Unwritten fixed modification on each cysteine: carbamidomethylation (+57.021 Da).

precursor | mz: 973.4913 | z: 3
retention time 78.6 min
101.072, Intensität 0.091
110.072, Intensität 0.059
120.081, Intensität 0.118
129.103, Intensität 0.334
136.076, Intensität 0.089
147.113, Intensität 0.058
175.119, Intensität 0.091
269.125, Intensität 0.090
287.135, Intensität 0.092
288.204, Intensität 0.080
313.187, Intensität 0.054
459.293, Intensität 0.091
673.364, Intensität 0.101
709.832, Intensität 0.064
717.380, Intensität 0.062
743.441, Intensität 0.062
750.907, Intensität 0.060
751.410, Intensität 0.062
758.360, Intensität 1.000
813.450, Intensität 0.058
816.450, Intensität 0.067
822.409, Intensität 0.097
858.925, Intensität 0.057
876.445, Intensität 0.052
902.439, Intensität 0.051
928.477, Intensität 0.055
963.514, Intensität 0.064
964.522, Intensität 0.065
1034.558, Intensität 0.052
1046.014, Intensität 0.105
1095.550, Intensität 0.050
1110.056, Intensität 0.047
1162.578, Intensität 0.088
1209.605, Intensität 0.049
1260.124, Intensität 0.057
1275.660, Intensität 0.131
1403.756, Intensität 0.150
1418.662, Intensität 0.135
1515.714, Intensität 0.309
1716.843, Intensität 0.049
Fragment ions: 175.119 y1 +R; 288.204 y2 +L; 743.441 y6; 1418.662 y12; 709.832 y12++; 1515.714 y13 +P; 758.360 y13++; 822.409 y14++ +K; 1110.056 y19++; 1260.124 y22++ +GDK; 287.135 b3 +GTQ; 813.450 b8; 928.477 b9 +D; 1162.578 b11 +SF; 1275.660 b12 +I; 1403.756 b13 +K; 750.907 b14++ +P; 269.125 b3-H2O; 101.072 Q immonium; 120.081 F immonium; 751.410 b14++ isotope
Plausible peptides:
#1 GTQLGDKLDSFIKPPECSSDVNLELR (prob. 0.90)
Modifications: only the fixed ones
Elemental formula: C125H204N34O44S
Monoisotopic mass: 2917.4491 Da
Precursor mass error: +1.0 ppm
Bonds covered: 12 of 25
Order not fixed by the main ion series: G1-Q3, G5-K7, S10-F11, P15-D20, V21-E24

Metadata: Organism(s): Homo sapiens. Experimental condition: material: bladder tissue; method: LC-MS/MS, Q Exactive HF. Protein cleavage by trypsin. MS/MS fragmentation: HCD.